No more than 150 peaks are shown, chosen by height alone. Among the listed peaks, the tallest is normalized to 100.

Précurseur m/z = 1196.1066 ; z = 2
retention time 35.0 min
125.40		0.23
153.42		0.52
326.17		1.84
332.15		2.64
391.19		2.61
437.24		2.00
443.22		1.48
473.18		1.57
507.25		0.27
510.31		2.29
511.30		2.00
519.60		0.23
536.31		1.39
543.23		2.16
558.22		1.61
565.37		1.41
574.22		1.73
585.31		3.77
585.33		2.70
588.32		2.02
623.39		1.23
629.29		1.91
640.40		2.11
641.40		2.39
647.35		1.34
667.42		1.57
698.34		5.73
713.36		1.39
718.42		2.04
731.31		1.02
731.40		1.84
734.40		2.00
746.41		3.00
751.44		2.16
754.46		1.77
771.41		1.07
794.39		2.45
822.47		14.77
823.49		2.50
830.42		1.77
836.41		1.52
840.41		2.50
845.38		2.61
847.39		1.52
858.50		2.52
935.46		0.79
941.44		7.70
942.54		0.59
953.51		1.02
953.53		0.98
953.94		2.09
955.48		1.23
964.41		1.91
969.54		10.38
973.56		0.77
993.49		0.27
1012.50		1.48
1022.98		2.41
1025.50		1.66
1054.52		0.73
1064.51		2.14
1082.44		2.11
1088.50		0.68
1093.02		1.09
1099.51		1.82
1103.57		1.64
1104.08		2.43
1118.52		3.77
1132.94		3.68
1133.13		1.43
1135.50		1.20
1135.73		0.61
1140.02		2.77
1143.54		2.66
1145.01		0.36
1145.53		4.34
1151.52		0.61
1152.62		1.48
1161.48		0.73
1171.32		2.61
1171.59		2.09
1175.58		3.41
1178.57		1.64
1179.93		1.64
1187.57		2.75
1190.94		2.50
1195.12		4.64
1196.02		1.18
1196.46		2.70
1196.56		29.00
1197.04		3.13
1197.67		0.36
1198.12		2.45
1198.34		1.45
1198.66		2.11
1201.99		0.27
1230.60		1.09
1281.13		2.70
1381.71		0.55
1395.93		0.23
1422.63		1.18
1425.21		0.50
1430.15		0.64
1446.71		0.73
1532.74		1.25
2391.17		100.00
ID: ADPLILQAFPGEEPAEEPQSPR
P(correct): 90%
Elemental formula: C106H163N27O36
Calculated mass: 2390.1754 Da
Explained intensity: 43%
Bond coverage: 8 of 21
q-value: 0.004
Protein: Rho GTPase-activating protein 11A (Arhgap11a, Q80Y19)
Position in protein: 689-710
Organism: Mus musculus
Neutral mass: 2390.199 Da
Residues the ladder does not order: A1-P3, P10-E13, P14-E16, E17-R22
Interpreted peaks:
- 623.39: b(6)
- 713.36: y(6)
- 734.40: b(7)-NH3
- 751.44: b(7)
- 822.47: b(8)
- 941.44: y(17)++
- 969.54: b(9)
- 1054.52: y(19)++
- 1187.57: precursor-NH3++
- 1381.71: b(13)
- 1422.63: y(13)
- 1532.74: b(15)-NH3
- 2391.17: precursor

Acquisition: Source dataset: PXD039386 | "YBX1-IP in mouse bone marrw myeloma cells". Sampled organism(s): Mus musculus. Recorded for this sample: material: bone marrow myeloma cells; treatment: immunoprecipitation with anti-YBX1 antibody; extract: YBX1 immunoprecipitate, in-gel trypsin digest. Protease used: trypsin. Acquisition: CID on Q Exactive HF.